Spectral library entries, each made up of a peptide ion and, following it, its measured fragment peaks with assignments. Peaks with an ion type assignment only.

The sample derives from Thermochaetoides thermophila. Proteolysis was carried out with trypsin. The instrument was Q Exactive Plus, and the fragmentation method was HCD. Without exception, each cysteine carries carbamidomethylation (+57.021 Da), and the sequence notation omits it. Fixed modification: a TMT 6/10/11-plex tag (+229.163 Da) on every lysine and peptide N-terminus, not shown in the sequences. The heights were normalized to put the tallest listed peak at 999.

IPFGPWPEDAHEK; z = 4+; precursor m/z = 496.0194
110.071:47 <Imm-H>
120.080:19 <Imm-F>
155.081:62 <int. GP>
159.091:101 <Imm-W>
199.107:46 <int. PE-CO>
209.103:24 <int. AH>
227.102:38 <int. PE>
230.170:151 <whole tag>
256.144:151 <int. PW-CO>
284.139:101 <int. PW>
315.258:123 <a1>
321.691:127 <y3(2+)>
341.160:24 <int. GPW>
342.129:139 <int. PED>
343.253:652 <b1>
352.182:39 <y7(3+)>
357.210:81 <y4(2+)>
376.275:204 <y1>
413.165:61 <int. PEDA>
414.723:123 <y5(2+)>
440.306:51 <b2>
446.560:19 <y9(3+)>
470.239:58 <y6-H2O(2+)>
479.244:105 <y6(2+)>
487.306:22 <y2-H2O>
505.317:341 <y2>
518.765:43 <y7-H2O(2+)>
527.771:999 <y7(2+)>
550.225:59 <int. PEDAH>
559.379:74 <a3>
587.375:173 <b3>
612.297:70 <y8-NH3(2+)>
616.401:36 <a4>
620.811:127 <y8(2+)>
642.376:226 <y3>
644.396:871 <b4>
679.268:38 <int. PEDAHE>
713.413:104 <y4>
828.441:93 <y5>
899.531:22 <a6>
927.529:17 <b6>
957.482:52 <y6>
1054.534:75 <y7>
Assignment confidence: 0.99

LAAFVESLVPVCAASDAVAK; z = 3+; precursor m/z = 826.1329
102.054:38 <Imm-E>
120.080:60 <Imm-F>
169.133:134 <int. VP-CO>
197.128:145 <int. VP>
229.118:37 <int. VE>
230.169:111 <whole tag>
232.074:73 <int. CA>
303.111:93 <int. CAA>
357.158:250 <int. PVC>
376.274:381 <y1>
414.290:48 <b2>
428.195:170 <int. PVCA>
447.312:731 <y2>
485.328:117 <b3>
499.232:158 <int. PVCAA>
546.380:349 <y3>
586.265:62 <int. PVCAAS>
617.417:361 <y4>
632.396:614 <b4>
659.353:163 <y11(2+)>
703.465:38 <a5>
731.464:518 <b5>
732.448:280 <y5>
819.477:477 <y6>
860.507:326 <b6>
890.513:352 <y7>
929.528:670 <b7-H2O>
947.539:724 <b7>
961.550:206 <y8>
1032.624:74 <a8>
1042.611:507 <b8-H2O>
1060.621:507 <b8>
1121.577:272 <y9>
1131.693:39 <a9>
1159.690:988 <b9>
1220.647:59 <y10>
1299.690:52 <y11-H2O>
1317.700:999 <y11>
1355.809:35 <b11>
Assignment confidence: 0.99

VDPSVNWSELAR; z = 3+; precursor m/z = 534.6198
158.092:36 <y1-NH3>
159.091:554 <Imm-W>
175.119:191 <y1>
214.118:52 <int. VN>
217.081:35 <int. SE>
229.128:50 <y2-NH3>
230.170:115 <whole tag>
246.156:85 <y2>
273.134:98 <int. NW-CO>
301.128:50 <int. NW>
301.242:36 <a1>
329.237:108 <b1>
359.239:178 <y3>
372.687:49 <y6-NH3(2+)>
444.264:761 <b2>
470.269:37 <y4-H2O>
488.281:319 <y4>
528.944:134 <precursor-NH3(3+)>
529.277:147 <precursor-NH3(3+) M+1>
541.317:120 <b3>
557.302:46 <y5-H2O>
575.313:999 <y5>
600.354:169 <a4>
610.338:611 <b4-H2O>
628.349:952 <b4>
699.422:188 <a5>
709.406:49 <b5-H2O>
727.418:391 <b5>
761.393:581 <y6>
813.466:61 <a6>
841.461:490 <b6>
858.409:222 <y7-NH3>
875.435:664 <y7>
957.477:51 <y8-NH3>
974.506:57 <y8>
Assignment confidence: 0.99

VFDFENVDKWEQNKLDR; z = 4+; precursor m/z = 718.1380
120.080:150 <Imm-F>
175.119:717 <y1>
230.169:533 <whole tag>
301.242:94 <a1>
329.238:180 <b1>
501.797:220 <y6(2+)>
558.993:872 <y9(3+)>
591.332:527 <b3>
597.335:81 <y10(3+)>
668.373:160 <y12(3+)>
713.635:306 <precursor-H2O(4+)>
713.885:472 <precursor-NH3(4+)>
714.134:436 <precursor-NH3(4+) M+1>
738.404:164 <b4>
760.410:504 <y14(3+)>
776.922:110 <b9(2+)>
798.746:74 <y15(3+)>
837.985:114 <y9(2+)>
847.773:284 <y16(3+)>
848.107:530 <y16(3+) M+1>
867.438:198 <b5>
869.959:98 <b10(2+)>
895.503:91 <y10(2+)>
899.145:999 <b16(3+)>
934.480:133 <b11(2+)>
981.485:138 <b6>
1080.544:76 <b7>
1195.575:332 <b8>
1271.165:252 <y16(2+)>
Assignment confidence: 0.99